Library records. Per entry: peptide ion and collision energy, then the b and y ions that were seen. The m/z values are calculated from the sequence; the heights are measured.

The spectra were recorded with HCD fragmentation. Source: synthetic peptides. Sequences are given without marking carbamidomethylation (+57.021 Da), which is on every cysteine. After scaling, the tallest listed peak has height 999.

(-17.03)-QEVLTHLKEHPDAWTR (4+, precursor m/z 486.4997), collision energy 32
175.119 190 y1
241.082 210 b2
267.145 30 y4(2+)
276.167 40 y2
340.150 100 b3
373.185 999 y6(2+)
441.714 90 y7(2+)
462.246 100 y3
463.906 639 y11(3+)
497.588 809 y12(3+)
506.236 40 y8(2+)
533.283 310 y4
535.283 839 y13(3+)
568.306 260 y14(3+)
570.283 170 y9(2+)
599.814 70 b10(2+)
611.320 30 y15(3+)
626.825 320 y10(2+)
648.310 260 y5
695.355 220 y11(2+)
745.363 300 y6
745.879 150 y12(2+)
882.422 40 y7
1139.559 40 y9

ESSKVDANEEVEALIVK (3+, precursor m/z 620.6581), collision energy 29
147.113 160 y1
217.082 30 b2
246.181 280 y2
359.265 210 y3
386.252 100 y7(2+)
472.349 150 y4
480.717 60 b9(2+)
531.277 30 b5
543.386 390 y5
545.238 60 b10(2+)
646.304 40 b6
659.294 30 b12(2+)
672.429 999 y6
717.341 90 b7
771.497 819 y7
822.446 60 y15(2+)
831.384 100 b8
865.962 10 y16(2+)
900.540 320 y8
960.427 110 b9
1029.583 90 y9
1089.469 130 b10

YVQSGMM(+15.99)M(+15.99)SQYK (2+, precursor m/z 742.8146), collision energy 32
147.113 431 y1
263.139 749 b2
310.176 443 y2
391.198 295 b3
525.267 318 y4
672.302 375 y5
819.338 272 y6
1007.399 295 y8
1094.432 999 y9
1222.490 284 y10

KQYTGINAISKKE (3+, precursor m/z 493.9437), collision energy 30
148.060 210 y1
246.145 40 y4(2+)
257.161 60 b2
276.155 380 y2
289.650 10 b5(2+)
302.687 180 y5(2+)
338.205 170 y6(2+)
346.192 30 b6(2+)
395.227 320 y7(2+)
403.214 170 b7(2+)
404.250 150 y3
420.224 60 b3
438.732 180 b8(2+)
451.769 20 y8(2+)
480.280 60 y9(2+)
491.282 999 y4
521.272 60 b4
530.803 70 y10(2+)
578.293 789 b5
602.838 20 b11(2+)
604.366 599 y5
612.335 230 y11(2+)
666.885 60 b12(2+)
675.404 390 y6
691.377 539 b6
789.446 340 y7
805.420 310 b7
876.457 230 b8
959.552 40 y9
989.541 10 b9
1060.600 40 y10